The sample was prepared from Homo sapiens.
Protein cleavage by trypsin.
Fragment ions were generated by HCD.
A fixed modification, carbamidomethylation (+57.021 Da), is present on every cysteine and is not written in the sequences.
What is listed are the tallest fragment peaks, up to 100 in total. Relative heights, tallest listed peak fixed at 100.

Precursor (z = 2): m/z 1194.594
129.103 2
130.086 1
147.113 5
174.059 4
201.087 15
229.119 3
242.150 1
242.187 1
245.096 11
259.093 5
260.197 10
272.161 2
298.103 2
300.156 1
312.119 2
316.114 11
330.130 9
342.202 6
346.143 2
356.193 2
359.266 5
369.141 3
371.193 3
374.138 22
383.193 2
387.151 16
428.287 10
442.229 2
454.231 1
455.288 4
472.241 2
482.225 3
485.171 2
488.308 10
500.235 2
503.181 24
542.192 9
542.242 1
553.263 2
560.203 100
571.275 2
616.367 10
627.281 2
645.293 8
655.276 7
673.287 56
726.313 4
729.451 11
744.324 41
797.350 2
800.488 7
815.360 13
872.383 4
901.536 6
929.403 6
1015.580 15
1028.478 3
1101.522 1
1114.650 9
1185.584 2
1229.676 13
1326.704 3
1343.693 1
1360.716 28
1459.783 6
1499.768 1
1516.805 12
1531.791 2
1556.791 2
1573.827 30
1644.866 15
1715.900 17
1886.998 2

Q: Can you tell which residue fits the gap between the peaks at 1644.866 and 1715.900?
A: The peaks are 71.034 apart, matching alanine (A) with residue mass 71.037.

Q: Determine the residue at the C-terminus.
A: K = lysine.

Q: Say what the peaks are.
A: y1 147.113, y2 260.197, y3 359.266, y4 488.308, y5 616.367, y6 729.451, y7 800.488, y8 901.536, y9 1015.580, y10 1114.650, y11 1229.676, y12 1360.716, y13 1459.783, y14 1516.805, y15 1573.827, y16 1644.866, y17 1715.900, b1 174.059, b2 245.096, b3 374.138, b4 503.181, b5 560.203, b6 673.287, b7 744.324, b8 815.360, b9 872.383, b10 929.403, b11 1028.478, y1-18 129.103, y1-17 130.086, y2-18 242.187, y12-17 1343.693, y14-17 1499.768, y15-17 1556.791, b4-18 485.171, b5-18 542.192, b6-18 655.276, b7-18 726.313, b8-18 797.350, a3 346.143, a6 645.293, parent-18^2+ 1185.584, int. AE 201.087, int. EV 229.119, int. LQ 242.150, int. EE 259.093, int. EEG-18 298.103, int. EGI 300.156, int. AEE-18 312.119, int. EEG 316.114, int. AEE 330.130, int. EVL 342.202, int. LQE 371.193, int. AEEG 387.151, int. ALQE 442.229

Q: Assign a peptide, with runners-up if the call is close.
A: [Acetyl]-MAEEGIAAGGVMDVNTALQEVLK (99%)